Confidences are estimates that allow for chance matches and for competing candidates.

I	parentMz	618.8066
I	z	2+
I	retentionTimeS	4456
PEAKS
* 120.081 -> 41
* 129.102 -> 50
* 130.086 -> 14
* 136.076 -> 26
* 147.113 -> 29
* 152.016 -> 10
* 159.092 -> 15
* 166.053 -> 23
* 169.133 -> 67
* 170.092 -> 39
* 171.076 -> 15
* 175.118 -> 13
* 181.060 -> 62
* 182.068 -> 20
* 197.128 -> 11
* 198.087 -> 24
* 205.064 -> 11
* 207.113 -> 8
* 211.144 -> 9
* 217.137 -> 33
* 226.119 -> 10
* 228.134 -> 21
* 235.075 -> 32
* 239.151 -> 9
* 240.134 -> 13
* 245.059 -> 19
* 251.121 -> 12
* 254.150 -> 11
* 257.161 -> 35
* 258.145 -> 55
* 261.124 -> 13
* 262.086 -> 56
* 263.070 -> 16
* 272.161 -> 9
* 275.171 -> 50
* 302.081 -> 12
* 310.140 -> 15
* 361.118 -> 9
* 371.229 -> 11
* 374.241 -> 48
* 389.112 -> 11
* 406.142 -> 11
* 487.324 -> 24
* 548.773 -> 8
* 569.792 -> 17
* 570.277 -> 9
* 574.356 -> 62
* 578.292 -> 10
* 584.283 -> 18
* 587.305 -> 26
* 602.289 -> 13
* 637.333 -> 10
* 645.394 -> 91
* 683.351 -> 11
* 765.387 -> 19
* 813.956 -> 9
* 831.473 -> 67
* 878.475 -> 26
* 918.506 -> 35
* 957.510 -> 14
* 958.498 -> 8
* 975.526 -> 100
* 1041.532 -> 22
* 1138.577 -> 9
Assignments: 147.11 [y1], 275.17 [y2], 374.24 [y3], 487.32 [y4], 574.36 [y5], 645.39 [y6], 831.47 [y7], 918.51 [y8], 975.53 [y9], 262.09 [b2], 406.14 [b4], 129.10 [y1-H2O], 130.09 [y1-NH3], 257.16 [y2-H2O], 258.15 [y2-NH3], 957.51 [y9-H2O], 958.50 [y9-NH3], 198.09 [b2-CH4SO], 245.06 [b2-NH3], 302.08 [b3-NH3], 389.11 [b4-NH3], 205.06 [int M[+15.9949]G], 228.13 [int VQ], 254.15 [int ASL-H2O], 272.16 [int ASL], 371.23 [int ASLV], 159.09 [W immonium]
Candidate: NM[+15.9949]GSWASLVQK (confident)
Chemical formula: C53H85N15O17S
Calculated mass: 1235.5969 Da
Mass error: +1.4 ppm
Share of listed intensity explained: 56%
Bond coverage: 9 of 10
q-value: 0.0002
From protein: Bromodomain-containing protein 4 (BRD4, O60885)
Taxon: Homo sapiens
Neutral mass: 1235.599 Da
Residues the ladder does not order: N1-M2

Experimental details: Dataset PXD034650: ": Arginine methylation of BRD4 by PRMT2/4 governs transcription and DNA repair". Organism of origin: Homo sapiens. Conditions of this sample: strain: HEK293T; material: Myc-BRD4 immunoprecipitate gel band; genotype: overexpression of Myc-BRD4. Digest: trypsin. For these measurements the instrument was Orbitrap Fusion Lumos and fragmentation was done by HCD.